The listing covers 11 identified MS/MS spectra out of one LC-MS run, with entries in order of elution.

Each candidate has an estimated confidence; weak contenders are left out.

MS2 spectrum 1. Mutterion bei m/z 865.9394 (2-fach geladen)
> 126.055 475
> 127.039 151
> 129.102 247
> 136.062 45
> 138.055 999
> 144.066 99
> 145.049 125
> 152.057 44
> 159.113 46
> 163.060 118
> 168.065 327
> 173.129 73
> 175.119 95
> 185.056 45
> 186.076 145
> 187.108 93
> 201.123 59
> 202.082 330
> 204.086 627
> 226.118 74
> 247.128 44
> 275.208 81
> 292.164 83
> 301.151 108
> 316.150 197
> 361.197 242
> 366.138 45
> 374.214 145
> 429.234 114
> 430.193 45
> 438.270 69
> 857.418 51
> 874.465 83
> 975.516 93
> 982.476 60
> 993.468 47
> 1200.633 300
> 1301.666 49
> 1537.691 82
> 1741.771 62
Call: SNVETPQTGSLKDQAR
How sure: 0.99
Other candidates: -
Modifications: none | Calculated monoisotopic mass: 1729.8595 Da | Error: +2.7 ppm | Bonds covered: 8 of 15 | Stretches of unproven order: S1-N2, P6-Q7, G9-D13, Q14-A15
Annotation: y1 = 175.119, y3 = 374.214, y8 = 874.465, y9 = 975.516, y11 = 1200.633, y12 = 1301.666, b2 = 202.082, b3 = 301.151, b4 = 430.193, b2-NH3 = 185.056, parent-NH3 2+ = 857.418

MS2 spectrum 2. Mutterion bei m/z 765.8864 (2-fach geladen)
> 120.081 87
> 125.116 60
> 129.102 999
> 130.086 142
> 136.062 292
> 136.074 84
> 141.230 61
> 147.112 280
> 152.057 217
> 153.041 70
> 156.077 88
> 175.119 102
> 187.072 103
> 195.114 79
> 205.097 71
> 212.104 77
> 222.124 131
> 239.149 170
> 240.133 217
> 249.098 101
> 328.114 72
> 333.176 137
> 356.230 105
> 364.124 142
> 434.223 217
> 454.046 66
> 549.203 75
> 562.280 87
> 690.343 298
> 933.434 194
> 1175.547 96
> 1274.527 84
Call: KQVNQGWGAQTGEK
How sure: 0.99
Other candidates: -
Modifications: none | Calculated monoisotopic mass: 1529.7587 Da | Error: -0.3 ppm | Bonds covered: 7 of 13 | Stretches of unproven order: K1-V3, N4-Q5, G6-W7, G8-A9, G12-E13
Annotation: y1 = 147.112, y3 = 333.176, y4 = 434.223, y5 = 562.280, y7 = 690.343, y9 = 933.434, y11 = 1175.547, b3 = 356.230, y1-H2O = 129.102, y1-NH3 = 130.086, b2-H2O = 239.149, b2-NH3 = 240.133

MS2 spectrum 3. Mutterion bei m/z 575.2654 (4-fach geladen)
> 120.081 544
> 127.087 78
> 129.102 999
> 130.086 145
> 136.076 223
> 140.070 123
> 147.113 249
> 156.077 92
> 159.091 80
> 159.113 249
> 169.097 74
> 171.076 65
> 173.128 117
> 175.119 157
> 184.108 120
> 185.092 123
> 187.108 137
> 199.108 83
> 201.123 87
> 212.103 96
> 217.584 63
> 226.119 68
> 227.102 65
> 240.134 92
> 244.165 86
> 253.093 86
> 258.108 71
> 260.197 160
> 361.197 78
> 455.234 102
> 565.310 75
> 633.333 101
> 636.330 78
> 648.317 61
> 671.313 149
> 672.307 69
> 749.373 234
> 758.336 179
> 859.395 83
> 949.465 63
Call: NGSALDHRGPEASFTSSENGHK
How sure: 0.90
Other candidates: -
Modifications: none | Calculated monoisotopic mass: 2297.0421 Da | Error: -4.2 ppm | Bonds covered: 6 of 21 | Stretches of unproven order: N1-F14, S17-E18, N19-G20
Annotation: y1 = 147.113, y4 = 455.234, y6 = 671.313, y7 = 758.336, y8 = 859.395, b20 3+ = 672.307, y1-H2O = 129.102, y1-NH3 = 130.086, Imm-F = 120.081

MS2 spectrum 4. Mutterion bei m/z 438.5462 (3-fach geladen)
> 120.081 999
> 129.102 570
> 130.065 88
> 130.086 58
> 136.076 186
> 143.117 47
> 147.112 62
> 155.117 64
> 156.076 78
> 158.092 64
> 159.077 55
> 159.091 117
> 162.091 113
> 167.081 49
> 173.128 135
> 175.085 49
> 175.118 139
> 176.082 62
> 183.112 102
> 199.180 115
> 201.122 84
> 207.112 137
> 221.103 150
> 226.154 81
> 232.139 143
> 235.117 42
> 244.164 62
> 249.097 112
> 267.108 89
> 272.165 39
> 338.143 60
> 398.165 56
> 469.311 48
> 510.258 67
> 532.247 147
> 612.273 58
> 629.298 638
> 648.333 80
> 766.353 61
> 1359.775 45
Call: FSLAEHPGGGEGR
How sure: 0.90
Other candidates: -
Modifications: none | Calculated monoisotopic mass: 1312.6160 Da | Error: +0.6 ppm | Bonds covered: 5 of 12 | Stretches of unproven order: F1-E5, G8-E11
Annotation: y1 = 175.118, y2 = 232.139, y6 = 532.247, y7 = 629.298, y8 = 766.353, y1-NH3 = 158.092, y7-NH3 = 612.273, a2 = 207.112, int SL-CO = 173.128, int SL-H2O = 183.112, int SL = 201.122, int HP = 235.117, int EH-H2O = 249.097, int EH = 267.108, int AEH = 338.143, int PGGGE = 398.165, Imm-F = 120.081

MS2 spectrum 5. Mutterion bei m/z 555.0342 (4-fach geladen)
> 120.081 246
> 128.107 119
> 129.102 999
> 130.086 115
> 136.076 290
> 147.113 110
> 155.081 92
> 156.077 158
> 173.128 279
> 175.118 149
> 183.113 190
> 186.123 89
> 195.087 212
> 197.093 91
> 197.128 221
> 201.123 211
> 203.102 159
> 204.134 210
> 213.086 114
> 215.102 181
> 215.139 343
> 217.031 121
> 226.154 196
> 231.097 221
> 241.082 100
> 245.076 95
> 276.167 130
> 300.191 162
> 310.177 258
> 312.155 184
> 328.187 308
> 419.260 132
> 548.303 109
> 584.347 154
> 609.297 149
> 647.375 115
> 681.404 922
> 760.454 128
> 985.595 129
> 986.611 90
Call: VTEIESDEEEAPKLVESKGK
How sure: 0.90
Other candidates: -
Modifications: none | Calculated monoisotopic mass: 2216.1060 Da | Error: +0.8 ppm | Bonds covered: 8 of 19 | Stretches of unproven order: V1-T2, E3-A11, P12-K13, S17-K18
Annotation: y1 = 147.113, y2 = 204.134, y4 = 419.260, y5 = 548.303, y6 = 647.375, y7 = 760.454, y9 = 985.595, b2 = 201.123, y1-H2O = 129.102, y1-NH3 = 130.086, y2-H2O = 186.123, b2-H2O = 183.113, b3-H2O = 312.155, a2 = 173.128

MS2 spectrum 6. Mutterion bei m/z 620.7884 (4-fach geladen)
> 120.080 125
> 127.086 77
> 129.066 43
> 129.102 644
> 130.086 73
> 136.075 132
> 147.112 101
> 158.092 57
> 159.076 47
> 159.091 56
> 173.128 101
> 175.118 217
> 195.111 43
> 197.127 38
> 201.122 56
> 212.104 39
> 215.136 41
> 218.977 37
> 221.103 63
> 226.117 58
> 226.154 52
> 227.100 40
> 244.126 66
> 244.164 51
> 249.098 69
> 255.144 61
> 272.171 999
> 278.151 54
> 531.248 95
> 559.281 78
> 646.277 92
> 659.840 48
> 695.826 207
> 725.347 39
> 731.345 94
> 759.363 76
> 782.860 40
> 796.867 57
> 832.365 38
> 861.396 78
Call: GRTTTRSEIDTGDAMEIDGSDPR
How sure: 0.90
Other candidates: -
Modifications: none | Calculated monoisotopic mass: 2479.1245 Da | Error: -0.0 ppm | Bonds covered: 10 of 22 | Stretches of unproven order: G1-T3, T4-D10, T11-D13, G19-D21
Annotation: y1 = 175.118, y2 = 272.171, y5 = 531.248, y6 = 646.277, y7 = 759.363, b3 2+ = 158.092, b10 2+ = 559.281, b13 2+ = 695.826, b14 2+ = 731.345, b15 2+ = 796.867, b16 2+ = 861.396, y2-NH3 = 255.144, int TG = 159.076

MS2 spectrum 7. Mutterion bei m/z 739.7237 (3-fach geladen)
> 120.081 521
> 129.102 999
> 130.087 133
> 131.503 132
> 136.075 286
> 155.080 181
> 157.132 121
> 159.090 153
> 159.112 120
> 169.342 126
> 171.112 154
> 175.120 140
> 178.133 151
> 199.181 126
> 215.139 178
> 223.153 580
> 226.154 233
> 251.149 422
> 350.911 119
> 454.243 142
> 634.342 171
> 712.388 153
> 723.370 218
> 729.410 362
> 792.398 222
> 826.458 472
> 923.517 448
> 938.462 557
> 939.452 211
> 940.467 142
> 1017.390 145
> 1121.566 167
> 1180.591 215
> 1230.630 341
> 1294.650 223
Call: (pyro)-QSRVPTASQIENPPPPLSSTK
How sure: 0.90
Other candidates: -
Modifications: cyclisation to pyroglutamate on the N-terminus | Calculated monoisotopic mass: 2216.1437 Da | Error: +2.5 ppm | Bonds covered: 7 of 20 | Stretches of unproven order: Q1-V4, P5-A7, S8-Q9, I10-E11, P15-K21
Annotation: y7 = 729.410, y8 = 826.458, y9 = 923.517, b4 = 454.243, b7 = 723.370, b9 = 938.462, b11 = 1180.591, b12 = 1294.650, y1-H2O = 129.102, y1-NH3 = 130.087, y7-NH3 = 712.388, b6-H2O = 634.342, b8-H2O = 792.398

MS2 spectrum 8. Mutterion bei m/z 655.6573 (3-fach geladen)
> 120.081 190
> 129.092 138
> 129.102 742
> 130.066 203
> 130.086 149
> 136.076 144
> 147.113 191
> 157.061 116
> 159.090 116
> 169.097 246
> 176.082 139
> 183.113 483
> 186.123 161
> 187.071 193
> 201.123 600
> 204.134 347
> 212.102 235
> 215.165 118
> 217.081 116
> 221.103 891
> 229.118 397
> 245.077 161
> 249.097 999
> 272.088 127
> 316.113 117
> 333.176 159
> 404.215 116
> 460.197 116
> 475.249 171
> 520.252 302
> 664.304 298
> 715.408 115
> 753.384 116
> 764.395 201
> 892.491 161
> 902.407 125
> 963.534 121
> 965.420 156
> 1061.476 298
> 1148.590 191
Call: LDSSADEVNAAKAAFAAEGK
How sure: 0.99
Other candidates: -
Modifications: none | Calculated monoisotopic mass: 1963.9487 Da | Error: +0.7 ppm | Bonds covered: 10 of 19 | Stretches of unproven order: L1-D2, S3-V8, N9-A10, A13-F15
Annotation: y1 = 147.113, y2 = 204.134, y3 = 333.176, y4 = 404.215, y5 = 475.249, y8 = 764.395, y9 = 892.491, y10 = 963.534, y12 = 1148.590, b2 = 229.118, y1-H2O = 129.102, y1-NH3 = 130.086, y2-H2O = 186.123, a2 = 201.123, int ADE = 316.113, Imm-F = 120.081

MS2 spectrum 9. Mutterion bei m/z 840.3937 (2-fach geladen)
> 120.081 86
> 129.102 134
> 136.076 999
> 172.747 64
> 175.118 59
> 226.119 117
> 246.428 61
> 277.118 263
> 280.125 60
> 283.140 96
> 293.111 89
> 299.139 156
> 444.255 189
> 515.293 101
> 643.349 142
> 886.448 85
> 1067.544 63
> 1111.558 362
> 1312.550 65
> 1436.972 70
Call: (ac)-AYYEPQGWQAPTAR
How sure: 0.99
Other candidates: -
Modifications: acetylation on the N-terminus | Calculated monoisotopic mass: 1678.7740 Da | Error: -0.7 ppm | Bonds covered: 7 of 13 | Stretches of unproven order: A1-Y2, Y3-E4, P5-Q6, G7-W8, P11-A13
Annotation: y1 = 175.118, y4 = 444.255, y5 = 515.293, y6 = 643.349, y8 = 886.448, y10 = 1111.558, b2 = 277.118, int PQ = 226.119, int PQG = 283.140, int YE = 293.111, Imm-Y = 136.076

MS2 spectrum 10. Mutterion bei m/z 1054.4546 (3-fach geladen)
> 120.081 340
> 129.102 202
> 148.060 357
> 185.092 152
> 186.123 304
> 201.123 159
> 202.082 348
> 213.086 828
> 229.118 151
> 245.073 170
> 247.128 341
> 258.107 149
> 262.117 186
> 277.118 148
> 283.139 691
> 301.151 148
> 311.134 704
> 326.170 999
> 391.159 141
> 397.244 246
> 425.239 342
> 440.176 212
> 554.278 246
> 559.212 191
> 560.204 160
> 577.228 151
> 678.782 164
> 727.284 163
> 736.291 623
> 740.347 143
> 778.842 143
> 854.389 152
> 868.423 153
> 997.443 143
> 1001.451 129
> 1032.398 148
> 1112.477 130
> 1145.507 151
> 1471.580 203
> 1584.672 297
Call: (pyro)-QAGAEGKKDEDEDDIPDLVEGENFESNVE
How sure: 0.90
Other candidates: -
Modifications: cyclisation to pyroglutamate on the N-terminus | Calculated monoisotopic mass: 3160.3480 Da | Error: -1.9 ppm | Bonds covered: 10 of 28 | Stretches of unproven order: Q1-A4, G6-D9, E12-D13, P16-N27
Annotation: y1 = 148.060, y2 = 247.128, b4 = 311.134, b5 = 440.176, b9 = 868.423, b10 = 997.443, b11 = 1112.477, b13 2+ = 678.782, b14 = 1471.580, b14 2+ = 736.291, b15 = 1584.672, y2-H2O = 229.118, b14-H2O 2+ = 727.284, a4 = 283.139, int GAE = 258.107, int SNV = 301.151, int DIP = 326.170, int ENF = 391.159, int PDLV = 425.239, int PDLVE = 554.278, Imm-F = 120.081

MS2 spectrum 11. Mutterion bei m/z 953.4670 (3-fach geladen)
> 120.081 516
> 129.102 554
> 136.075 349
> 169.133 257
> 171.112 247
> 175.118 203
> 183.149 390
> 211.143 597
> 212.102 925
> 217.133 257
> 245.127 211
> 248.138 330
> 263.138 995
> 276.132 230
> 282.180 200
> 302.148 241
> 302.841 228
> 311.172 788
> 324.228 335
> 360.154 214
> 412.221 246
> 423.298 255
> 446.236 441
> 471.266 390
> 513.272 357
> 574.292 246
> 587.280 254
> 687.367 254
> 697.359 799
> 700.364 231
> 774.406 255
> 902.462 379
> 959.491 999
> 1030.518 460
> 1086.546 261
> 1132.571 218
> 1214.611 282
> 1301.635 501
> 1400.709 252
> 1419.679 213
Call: GIDPFGLSQTPVQGNTDTAGGASLQSPSR
How sure: 0.90
Other candidates: -
Modifications: none | Calculated monoisotopic mass: 2857.3842 Da | Error: -1.8 ppm | Bonds covered: 11 of 28 | Stretches of unproven order: G1-I2, D3-G6, S8-T18, G21-A22, S26-S28
Annotation: y1 = 175.118, y4 = 446.236, y5 = 574.292, y6 = 687.367, y7 = 774.406, y9 = 902.462, y10 = 959.491, y11 = 1030.518, b2 = 171.112, b6 = 587.280, b7 = 700.364, y2-NH3 = 245.127, int PFG = 302.148, int DPF = 360.154, Imm-F = 120.081

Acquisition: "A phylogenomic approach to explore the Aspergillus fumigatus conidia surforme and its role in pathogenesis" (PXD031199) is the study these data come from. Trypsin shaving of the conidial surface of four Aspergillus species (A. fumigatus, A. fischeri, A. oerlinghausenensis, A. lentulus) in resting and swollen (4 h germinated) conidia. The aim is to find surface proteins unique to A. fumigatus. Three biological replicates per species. Sample details: material: conidial surface peptides (trypsin shaving); medium: potato dextrose agar. The sample was digested using trypsin. Run on Q Exactive HF.